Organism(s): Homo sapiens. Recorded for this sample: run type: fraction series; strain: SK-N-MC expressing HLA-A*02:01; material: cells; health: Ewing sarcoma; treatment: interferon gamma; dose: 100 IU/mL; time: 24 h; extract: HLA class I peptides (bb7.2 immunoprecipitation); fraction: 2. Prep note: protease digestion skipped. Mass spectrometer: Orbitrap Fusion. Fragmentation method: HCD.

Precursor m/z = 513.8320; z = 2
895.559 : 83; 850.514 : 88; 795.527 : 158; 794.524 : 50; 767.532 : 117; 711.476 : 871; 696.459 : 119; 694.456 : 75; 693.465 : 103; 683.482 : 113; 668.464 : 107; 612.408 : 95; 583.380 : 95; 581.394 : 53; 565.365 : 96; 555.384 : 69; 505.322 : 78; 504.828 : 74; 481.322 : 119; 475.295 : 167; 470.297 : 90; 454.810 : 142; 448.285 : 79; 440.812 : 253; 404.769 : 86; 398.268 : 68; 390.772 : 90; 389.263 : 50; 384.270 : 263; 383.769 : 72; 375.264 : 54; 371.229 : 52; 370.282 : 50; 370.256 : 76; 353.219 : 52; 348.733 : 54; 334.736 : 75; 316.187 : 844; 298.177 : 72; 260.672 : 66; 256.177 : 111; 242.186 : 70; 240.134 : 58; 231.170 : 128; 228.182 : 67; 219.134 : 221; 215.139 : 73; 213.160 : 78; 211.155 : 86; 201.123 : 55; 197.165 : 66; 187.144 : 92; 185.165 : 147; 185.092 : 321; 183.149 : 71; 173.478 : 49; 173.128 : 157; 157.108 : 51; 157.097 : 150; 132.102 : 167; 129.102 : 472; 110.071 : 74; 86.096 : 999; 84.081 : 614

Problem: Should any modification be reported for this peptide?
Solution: No modifications to list.

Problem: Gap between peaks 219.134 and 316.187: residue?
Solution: The interval measures 97.053 and matches proline (P), residue mass 97.053.

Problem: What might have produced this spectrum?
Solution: KLKELVPSI 99%

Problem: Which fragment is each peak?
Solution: 84.08 -> imm K-17, 86.10 -> imm L/I, 132.10 -> y1, 157.10 -> int(PS-28), 185.09 -> int(PS), 185.17 -> int(LV-28), 201.12 -> y2-18, 213.16 -> int(LV), 219.13 -> y2, 242.19 -> b2, 298.18 -> y3-18, 316.19 -> y3, 353.22 -> int(LKE-18), 370.28 -> b3, 371.23 -> int(LKE), 404.77 -> b7^2+, 448.29 -> b8^2+, 470.30 -> int(KELV), 504.83 -> precursor-18^2+, 505.32 -> precursor-17^2+, 612.41 -> b5, 683.48 -> a6, 693.47 -> b6-18, 694.46 -> b6-17, 711.48 -> b6, 895.56 -> b8

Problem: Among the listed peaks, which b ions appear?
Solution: b2, b3, b5, b6, b7 and b8.